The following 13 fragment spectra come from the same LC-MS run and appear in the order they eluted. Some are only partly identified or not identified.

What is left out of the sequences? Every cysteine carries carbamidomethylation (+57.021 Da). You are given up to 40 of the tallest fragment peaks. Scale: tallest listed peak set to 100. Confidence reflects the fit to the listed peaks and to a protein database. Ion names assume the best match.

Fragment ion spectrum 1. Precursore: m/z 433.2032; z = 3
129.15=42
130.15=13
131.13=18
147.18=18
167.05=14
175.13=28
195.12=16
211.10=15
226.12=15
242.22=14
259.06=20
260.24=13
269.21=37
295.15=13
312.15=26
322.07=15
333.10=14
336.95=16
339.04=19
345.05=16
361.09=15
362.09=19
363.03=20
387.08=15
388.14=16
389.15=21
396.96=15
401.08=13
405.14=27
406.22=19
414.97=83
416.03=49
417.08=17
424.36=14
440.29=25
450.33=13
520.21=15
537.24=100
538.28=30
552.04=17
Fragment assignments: 175.13 [y1], 242.22 [b2], 269.21 [y4++], 295.15 [y2-NH3], 312.15 [y2], 389.15 [b3], 440.29 [y3], 537.24 [y4], 538.28 [y4 isotope]
Top candidate: LQM[Oxidation]EQDPQHR
Est. probability: 99%
Lower-ranked matches: none found
Error: -0.2 ppm; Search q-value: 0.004

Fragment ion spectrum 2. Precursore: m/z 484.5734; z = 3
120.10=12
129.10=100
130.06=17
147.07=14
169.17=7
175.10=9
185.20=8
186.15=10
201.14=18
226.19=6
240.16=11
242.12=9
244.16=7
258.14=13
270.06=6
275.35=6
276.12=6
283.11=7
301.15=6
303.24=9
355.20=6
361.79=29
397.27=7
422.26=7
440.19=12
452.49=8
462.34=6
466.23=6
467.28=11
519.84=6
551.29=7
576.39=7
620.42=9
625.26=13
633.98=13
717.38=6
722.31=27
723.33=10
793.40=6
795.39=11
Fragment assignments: 120.10 [immonium F], 129.10 [y1-H2O], 147.07 [y1], 169.17 [b2-NH3], 186.15 [b2], 258.14 [y2-NH3 or b7+++], 275.35 [y2], 276.12 [y4++], 283.11 [b3-H2O], 301.15 [b3], 397.27 [b4-NH3], 422.26 [y3], 462.34 [y7++], 519.84 [y8++], 551.29 [y4], 576.39 [y9++], 633.98 [y10++], 795.39 [y6]
Top candidate: GKDLDKDEEFQK
Est. probability: 99%
Lower-ranked matches: none found
Error: +3.0 ppm; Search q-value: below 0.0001

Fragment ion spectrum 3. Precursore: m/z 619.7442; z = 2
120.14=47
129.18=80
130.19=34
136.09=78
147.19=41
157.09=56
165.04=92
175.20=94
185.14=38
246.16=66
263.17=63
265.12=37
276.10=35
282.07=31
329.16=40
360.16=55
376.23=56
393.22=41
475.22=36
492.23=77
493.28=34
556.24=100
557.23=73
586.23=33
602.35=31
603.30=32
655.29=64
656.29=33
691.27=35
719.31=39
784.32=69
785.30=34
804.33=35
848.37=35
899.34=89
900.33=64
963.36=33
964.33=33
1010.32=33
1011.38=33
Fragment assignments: 120.14 [a1], 136.09 [immonium Y], 157.09 [y1-H2O], 175.20 [y1], 246.16 [y2], 276.10 [b2], 360.16 [y5++], 393.22 [y3], 556.24 [y4], 719.31 [y5], 848.37 [y6], 963.36 [y7]
Top candidate: M[Oxidation]QDEYYM[Oxidation]AR
Est. probability: 99%
Lower-ranked matches: none found
Error: -0.4 ppm; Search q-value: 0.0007

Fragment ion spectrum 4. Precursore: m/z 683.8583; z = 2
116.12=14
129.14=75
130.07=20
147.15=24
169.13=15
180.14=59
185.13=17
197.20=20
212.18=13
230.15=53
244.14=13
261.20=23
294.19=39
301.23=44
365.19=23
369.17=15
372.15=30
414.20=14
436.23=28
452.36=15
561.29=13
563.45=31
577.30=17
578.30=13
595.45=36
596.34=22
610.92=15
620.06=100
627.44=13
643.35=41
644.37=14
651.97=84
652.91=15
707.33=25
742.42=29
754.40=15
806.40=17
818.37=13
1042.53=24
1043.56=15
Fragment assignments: 129.14 [y1-H2O], 147.15 [y1], 244.14 [b2-NH3], 261.20 [b2], 294.19 [y2], 365.19 [y3], 436.23 [y4], 561.29 [b5], 610.92 [b12++], 627.44 [y12++], 643.35 [b6-NH3], 644.37 [b6-NH3 isotope], 707.33 [y7], 806.40 [y8], 818.37 [b8]
Top candidate: LM[Oxidation]GDKVSAIAAM[Oxidation]K
Est. probability: 99%
Lower-ranked matches: none found
Error: +1.8 ppm; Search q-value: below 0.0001

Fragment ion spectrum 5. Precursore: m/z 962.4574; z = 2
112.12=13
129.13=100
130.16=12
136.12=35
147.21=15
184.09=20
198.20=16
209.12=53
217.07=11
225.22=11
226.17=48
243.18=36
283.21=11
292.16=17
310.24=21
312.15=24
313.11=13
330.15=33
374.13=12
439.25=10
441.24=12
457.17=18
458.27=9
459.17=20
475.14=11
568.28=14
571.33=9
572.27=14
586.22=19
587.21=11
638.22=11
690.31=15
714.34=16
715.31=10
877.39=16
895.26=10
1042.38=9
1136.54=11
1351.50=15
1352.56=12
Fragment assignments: 129.13 [y1-H2O], 136.12 [immonium Y], 147.21 [y1], 225.22 [b2-H2O], 226.17 [b2-NH3], 243.18 [b2], 292.16 [y2-H2O], 310.24 [y2], 312.15 [b3-H2O], 330.15 [b3], 439.25 [y3-H2O], 441.24 [b4-H2O], 457.17 [y3], 459.17 [b4], 568.28 [y4-H2O or y8++], 572.27 [b5], 586.22 [y4], 714.34 [y5], 877.39 [y6], 1351.50 [y10], 1352.56 [y10 isotope]
Top candidate: NKSEITDEEYKEFYK at M+1
Est. probability: 90%
Lower-ranked matches: none found

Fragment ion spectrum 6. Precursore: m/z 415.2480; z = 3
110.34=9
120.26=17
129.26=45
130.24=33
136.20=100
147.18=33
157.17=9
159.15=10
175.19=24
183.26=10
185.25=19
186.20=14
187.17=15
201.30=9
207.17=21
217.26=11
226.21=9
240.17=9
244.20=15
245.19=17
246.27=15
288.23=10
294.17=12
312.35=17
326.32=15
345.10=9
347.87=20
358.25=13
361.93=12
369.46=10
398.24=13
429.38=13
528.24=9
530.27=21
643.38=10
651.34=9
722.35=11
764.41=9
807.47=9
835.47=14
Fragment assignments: 120.26 [immonium F], 129.26 [y1-H2O], 136.20 [immonium Y], 147.18 [y1], 207.17 [a2], 312.35 [b5-H2O++], 528.24 [b4]
Top candidate: YAHRIPFLVK
Est. probability: 99%
Lower-ranked matches: none found
Error: -1.2 ppm; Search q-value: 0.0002

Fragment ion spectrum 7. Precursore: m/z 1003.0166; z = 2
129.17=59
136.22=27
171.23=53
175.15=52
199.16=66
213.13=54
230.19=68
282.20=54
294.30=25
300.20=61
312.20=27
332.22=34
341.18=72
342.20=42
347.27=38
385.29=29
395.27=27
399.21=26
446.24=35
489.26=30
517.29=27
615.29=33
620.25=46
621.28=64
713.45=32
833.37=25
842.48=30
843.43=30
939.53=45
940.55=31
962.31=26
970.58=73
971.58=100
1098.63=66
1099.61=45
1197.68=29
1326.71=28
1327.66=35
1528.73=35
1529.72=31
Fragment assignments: 171.23 [a2], 175.15 [y1], 199.16 [b2], 282.20 [b3-H2O], 300.20 [b3], 347.27 [y3], 385.29 [a4], 395.27 [b4-H2O], 446.24 [y4], 517.29 [y5], 615.29 [b6], 843.43 [b8], 971.58 [b9]
Top candidate: TPTISDEVKQEM[Oxidation]LAVATR
Est. probability: 99%
Lower-ranked matches: none found
Error: -0.6 ppm; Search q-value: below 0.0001

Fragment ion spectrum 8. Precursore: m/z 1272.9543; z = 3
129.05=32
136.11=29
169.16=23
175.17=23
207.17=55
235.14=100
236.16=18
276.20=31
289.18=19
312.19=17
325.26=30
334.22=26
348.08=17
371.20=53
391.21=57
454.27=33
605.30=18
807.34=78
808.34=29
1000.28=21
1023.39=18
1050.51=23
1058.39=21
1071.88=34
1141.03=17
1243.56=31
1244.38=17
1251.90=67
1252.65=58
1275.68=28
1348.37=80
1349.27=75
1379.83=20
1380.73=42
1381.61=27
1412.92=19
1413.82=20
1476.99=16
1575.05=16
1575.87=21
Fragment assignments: 136.11 [immonium Y], 175.17 [y1], 207.17 [a2], 235.14 [b2], 276.20 [y2], 334.22 [b3], 391.21 [b4], 605.30 [b6], 807.34 [y6], 808.34 [y6 isotope], 1000.28 [y17++ or y26-H2O+++], 1023.39 [y8], 1050.51 [y18++], 1071.88 [y28+++]
Top candidate: AYVGVDPVKEPIPVRPTAHYTM[Oxidation]GGIETDQNCETR
Est. probability: 90%
Lower-ranked matches: none found
Error: +4.3 ppm; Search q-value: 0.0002

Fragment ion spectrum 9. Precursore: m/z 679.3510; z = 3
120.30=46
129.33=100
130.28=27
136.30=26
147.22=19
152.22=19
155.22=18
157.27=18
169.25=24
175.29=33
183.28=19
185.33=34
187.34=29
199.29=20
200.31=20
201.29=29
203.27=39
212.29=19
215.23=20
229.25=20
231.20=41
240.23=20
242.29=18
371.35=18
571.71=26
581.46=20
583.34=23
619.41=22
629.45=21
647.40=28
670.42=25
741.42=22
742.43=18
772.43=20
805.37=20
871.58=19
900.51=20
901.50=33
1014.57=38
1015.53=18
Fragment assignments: 120.30 [immonium F], 157.27 [y1-H2O], 175.29 [y1], 203.27 [a2], 231.20 [b2], 629.45 [y5-H2O], 647.40 [y5], 805.37 [y7], 900.51 [y8-H2O], 901.50 [y8-NH3]
Top candidate: TEEFDAIKIALASPDM[Oxidation]IR
Est. probability: 60%
Lower-ranked matches: none found

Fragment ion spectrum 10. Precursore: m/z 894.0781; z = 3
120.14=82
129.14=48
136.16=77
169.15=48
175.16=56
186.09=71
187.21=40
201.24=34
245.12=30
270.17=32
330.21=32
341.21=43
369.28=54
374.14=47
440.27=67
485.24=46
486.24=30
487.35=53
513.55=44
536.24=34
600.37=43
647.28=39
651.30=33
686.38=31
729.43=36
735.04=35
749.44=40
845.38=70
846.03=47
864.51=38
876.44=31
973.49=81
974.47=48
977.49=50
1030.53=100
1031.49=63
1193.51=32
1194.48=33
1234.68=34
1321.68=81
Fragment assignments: 120.14 [immonium F], 136.16 [immonium Y], 175.16 [y1], 374.14 [y3], 440.27 [b8++], 487.35 [y4], 536.24 [b5], 600.37 [y5], 651.30 [b6], 729.43 [y6], 876.44 [y7], 973.49 [y8], 974.47 [y8 isotope], 1030.53 [y9], 1031.49 [y9 isotope], 1193.51 [y10]
Top candidate: HQQAADNNM[Oxidation]EFANYGPFELLQAR
Est. probability: 99%
Lower-ranked matches: none found
Error: -0.4 ppm; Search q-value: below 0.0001

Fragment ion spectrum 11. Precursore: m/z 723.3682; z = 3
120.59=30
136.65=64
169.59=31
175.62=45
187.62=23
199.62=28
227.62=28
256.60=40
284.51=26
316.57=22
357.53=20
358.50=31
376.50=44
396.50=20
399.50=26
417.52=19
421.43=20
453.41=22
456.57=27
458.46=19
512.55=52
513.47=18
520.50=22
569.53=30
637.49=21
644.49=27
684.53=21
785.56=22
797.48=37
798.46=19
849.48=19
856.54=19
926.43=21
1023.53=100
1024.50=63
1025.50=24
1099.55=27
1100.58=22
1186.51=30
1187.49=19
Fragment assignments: 175.62 [y1], 399.50 [y6++], 453.41 [y3], 456.57 [b5], 512.55 [y8++], 637.49 [y5], 797.48 [y6], 798.46 [y6 isotope], 926.43 [y7], 1023.53 [y8], 1024.50 [y8 isotope], 1186.51 [y9], 1187.49 [y9 isotope]
Top candidate: AALISALQTLYPECAIYDR
Est. probability: 90%
Lower-ranked matches: none found
Error: -7.2 ppm; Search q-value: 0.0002

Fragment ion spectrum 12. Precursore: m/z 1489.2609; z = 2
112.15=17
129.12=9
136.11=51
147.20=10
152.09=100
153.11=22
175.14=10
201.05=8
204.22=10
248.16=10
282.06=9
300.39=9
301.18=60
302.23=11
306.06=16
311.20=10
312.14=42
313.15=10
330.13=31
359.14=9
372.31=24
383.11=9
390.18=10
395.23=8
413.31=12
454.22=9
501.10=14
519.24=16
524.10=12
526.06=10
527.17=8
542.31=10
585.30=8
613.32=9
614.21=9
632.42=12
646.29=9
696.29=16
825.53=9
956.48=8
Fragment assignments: 129.12 [y1-H2O], 147.20 [y1], 204.22 [y2], 301.18 [y3], 372.31 [y4], 519.24 [y5], 585.30 [a7], 613.32 [b7], 632.42 [y6]
Top candidate: AVAEGANM[Oxidation]PTTIEATELFQQAGVLFAPGK
Est. probability: 90%
Lower-ranked matches: none found
Error: +5.7 ppm; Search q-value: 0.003

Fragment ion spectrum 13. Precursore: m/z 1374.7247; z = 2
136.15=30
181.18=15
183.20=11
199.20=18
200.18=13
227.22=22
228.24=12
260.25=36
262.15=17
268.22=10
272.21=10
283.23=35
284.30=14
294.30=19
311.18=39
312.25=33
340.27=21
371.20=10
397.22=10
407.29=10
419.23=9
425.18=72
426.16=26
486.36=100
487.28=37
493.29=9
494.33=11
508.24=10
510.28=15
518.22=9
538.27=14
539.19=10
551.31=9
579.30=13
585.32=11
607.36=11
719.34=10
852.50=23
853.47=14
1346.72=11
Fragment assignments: 260.25 [y2], 283.23 [a2], 311.18 [b2], 371.20 [y3-H2O], 397.22 [a3], 407.29 [b3-H2O], 425.18 [b3], 426.16 [b3 isotope], 486.36 [y4], 487.28 [y4 isotope], 510.28 [a4], 538.27 [b4], 585.32 [y5], 607.36 [a5], 719.34 [b6-NH3], 852.50 [y8], 853.47 [y8 isotope]
Top candidate: YFNLPTILTTSFETGPNGPLVPELK
Est. probability: 90%
Lower-ranked matches: none found
Error: -2.7 ppm; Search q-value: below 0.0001

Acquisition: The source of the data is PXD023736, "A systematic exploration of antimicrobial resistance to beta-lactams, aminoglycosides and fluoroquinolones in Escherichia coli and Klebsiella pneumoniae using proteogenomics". The origin of the sample is Escherichia coli. Overnight Mueller-Hinton II broth cultures pelleted; lysis in deoxycholate buffer with heat and sonication, reduction, alkylation, acetone precipitation, trypsin digestion; nano-LC C18 90-min gradient, Orbitrap Fusion Lumos DDA, HCD with ion trap MS/MS. Conditions of this sample: material: cell pellet; medium: Mueller-Hinton II broth; time: overnight culture. Digestion protease: trypsin. MS instrument: Orbitrap Fusion Lumos | fragmentation: HCD. MS2 resolution: low (0.5 m/z tolerance).